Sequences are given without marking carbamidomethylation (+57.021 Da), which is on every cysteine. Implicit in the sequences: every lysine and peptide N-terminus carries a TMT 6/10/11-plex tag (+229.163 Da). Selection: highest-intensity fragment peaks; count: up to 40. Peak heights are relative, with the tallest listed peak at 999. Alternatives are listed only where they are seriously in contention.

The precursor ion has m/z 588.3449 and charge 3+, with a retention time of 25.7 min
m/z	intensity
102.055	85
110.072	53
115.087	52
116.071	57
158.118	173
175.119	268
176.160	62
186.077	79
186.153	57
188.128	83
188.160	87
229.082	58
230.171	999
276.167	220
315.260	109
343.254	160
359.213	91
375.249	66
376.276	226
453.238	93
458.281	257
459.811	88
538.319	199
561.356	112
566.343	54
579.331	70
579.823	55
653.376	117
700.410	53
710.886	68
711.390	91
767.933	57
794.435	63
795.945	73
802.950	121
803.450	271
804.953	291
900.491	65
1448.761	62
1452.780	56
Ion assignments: 102.06 (imm. E) | 230.17 (tag ion) | 315.26 (a1) | 343.25 (b1) | 376.28 (y1) | 458.28 (b2) | 459.81 (y4 2+) | 561.36 (y3) | 653.38 (y7 2+) | 710.89 (y8 2+) | 711.39 (y8 2+ isotope)
Proposed peptide: IDEEEKGQK [very strong, 99%]
Mods: only the fixed ones | Calculated monoisotopic mass: 1762.0081 Da | Matched intensity: 44% | Backbone bonds with an ion: 5 of 8 | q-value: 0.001 | From protein: Spastin (Spast, A0A3B2WC92) | Taxon: Mus musculus | Observed mass: 1762.013 Da | Residues whose order the peaks leave open: G7-Q8

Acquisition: Species of origin: Mus musculus. Sample details: strain: C57BL/6 background; material: tibialis anterior muscle; health: mixed: healthy and Duchenne muscular dystrophy models; time: 16 weeks of age; multiplexed genotypes: wild type, mdx, mdx52 (3 mice each); fraction: IEF fraction 47. Digest: trypsin. Setup: Q Exactive, HCD.